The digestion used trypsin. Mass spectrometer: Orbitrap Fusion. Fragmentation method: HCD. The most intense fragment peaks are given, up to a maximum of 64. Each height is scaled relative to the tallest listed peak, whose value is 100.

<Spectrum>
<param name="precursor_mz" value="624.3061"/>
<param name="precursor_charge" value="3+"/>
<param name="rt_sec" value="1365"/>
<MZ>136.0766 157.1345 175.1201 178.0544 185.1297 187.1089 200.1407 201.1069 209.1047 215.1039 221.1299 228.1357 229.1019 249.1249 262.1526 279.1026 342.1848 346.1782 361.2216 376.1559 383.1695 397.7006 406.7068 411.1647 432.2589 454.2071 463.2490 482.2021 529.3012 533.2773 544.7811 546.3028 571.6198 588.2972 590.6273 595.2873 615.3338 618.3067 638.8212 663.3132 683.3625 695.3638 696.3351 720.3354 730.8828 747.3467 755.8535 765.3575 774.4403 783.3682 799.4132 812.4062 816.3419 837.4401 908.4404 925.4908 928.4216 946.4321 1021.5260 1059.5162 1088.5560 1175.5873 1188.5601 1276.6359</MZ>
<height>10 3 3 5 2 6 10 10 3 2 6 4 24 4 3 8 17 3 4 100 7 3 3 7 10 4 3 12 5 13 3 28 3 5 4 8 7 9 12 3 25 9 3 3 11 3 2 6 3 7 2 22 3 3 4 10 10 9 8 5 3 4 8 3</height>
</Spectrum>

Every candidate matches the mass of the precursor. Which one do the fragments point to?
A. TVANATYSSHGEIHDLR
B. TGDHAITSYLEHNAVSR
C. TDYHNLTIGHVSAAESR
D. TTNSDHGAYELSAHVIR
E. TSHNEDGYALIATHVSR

Answer: B

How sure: very high, 99%
Peaks accounted for: 136.08 -> Imm-Y, 157.13 -> internal-AI-CO, 175.12 -> y1, 185.13 -> internal-AI, 187.11 -> internal-VS, 209.10 -> internal-HA, 262.15 -> y2, 342.18 -> y6++, 361.22 -> y3, 383.17 -> a4, 397.70 -> y7-H2O++, 406.71 -> y7++, 411.16 -> b4, 432.26 -> y4, 454.21 -> a5, 463.25 -> y8++, 482.20 -> b5, 533.28 -> y14+++, 544.78 -> y9++, 546.30 -> y5, 571.62 -> y15+++, 588.30 -> y10++, 590.63 -> y16+++, 595.29 -> b6, 618.31 -> prec-H2O+++, 638.82 -> y11++, 663.31 -> b12++, 683.36 -> y6, 695.36 -> y12++, 696.34 -> b7, 720.34 -> b13++, 730.88 -> y13++, 747.35 -> b14-NH3++, 755.85 -> b14++, 765.36 -> b8-H2O, 783.37 -> b8, 799.41 -> y14++, 812.41 -> y7, 925.49 -> y8, 928.42 -> b9-H2O, 946.43 -> b9, 1059.52 -> b10, 1088.56 -> y9, 1175.59 -> y10, 1188.56 -> b11, 1276.64 -> y11